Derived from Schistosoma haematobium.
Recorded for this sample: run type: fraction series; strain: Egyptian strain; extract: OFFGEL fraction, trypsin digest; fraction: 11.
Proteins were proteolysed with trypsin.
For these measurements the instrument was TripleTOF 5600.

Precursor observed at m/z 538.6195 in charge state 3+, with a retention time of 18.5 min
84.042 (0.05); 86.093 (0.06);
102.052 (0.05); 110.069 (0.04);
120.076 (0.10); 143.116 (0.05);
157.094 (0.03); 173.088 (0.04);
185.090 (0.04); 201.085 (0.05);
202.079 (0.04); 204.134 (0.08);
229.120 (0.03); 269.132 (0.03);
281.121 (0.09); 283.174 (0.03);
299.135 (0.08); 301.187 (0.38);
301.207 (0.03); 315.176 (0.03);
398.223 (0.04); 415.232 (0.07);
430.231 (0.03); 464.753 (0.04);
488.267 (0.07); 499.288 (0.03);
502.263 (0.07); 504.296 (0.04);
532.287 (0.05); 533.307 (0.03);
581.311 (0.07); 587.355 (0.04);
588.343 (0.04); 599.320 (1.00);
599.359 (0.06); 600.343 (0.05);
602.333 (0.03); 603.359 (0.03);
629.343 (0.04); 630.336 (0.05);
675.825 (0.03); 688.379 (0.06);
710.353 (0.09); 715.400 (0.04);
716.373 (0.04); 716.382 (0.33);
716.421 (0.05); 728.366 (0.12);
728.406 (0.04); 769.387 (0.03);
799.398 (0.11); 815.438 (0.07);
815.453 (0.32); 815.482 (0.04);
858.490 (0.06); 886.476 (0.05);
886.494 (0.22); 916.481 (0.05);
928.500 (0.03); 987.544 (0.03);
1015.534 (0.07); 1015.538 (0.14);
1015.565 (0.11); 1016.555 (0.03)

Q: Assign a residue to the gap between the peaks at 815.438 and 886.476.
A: Observed 71.038, residue mass 71.037, matched to alanine (A).

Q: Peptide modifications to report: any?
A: None to report.

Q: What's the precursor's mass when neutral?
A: 1612.837 Da, which is the difference m/z − 1.00728 multiplied by 3.

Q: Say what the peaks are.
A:
204.13: y2+ +GK
301.19: y3+ +P
415.23: y4+ +N
502.26: y5+ +S
599.32: y6+ +P
728.37: y7+ +E
799.40: y8+ +A
185.09: b2+ +SP
488.27: b4+ +FR
716.37: b6+ +VE
815.44: b7+ +V
886.48: b8+ +A
1015.53: b9+ +E
581.31: y6-H2O+
710.35: y7-H2O+
688.38: a6+
858.49: a8+
229.12: VE internal
299.14: PSN internal
532.29: FRVE internal
629.34: PFRVE internal
728.41: PFRVEV internal

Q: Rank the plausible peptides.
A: SPFRVEVAEPSNPGK
Certainty: confident, 99%
Runners-up: n/a

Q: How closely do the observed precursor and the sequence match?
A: Error in ppm: +9.7 (calculated m/z 538.6142).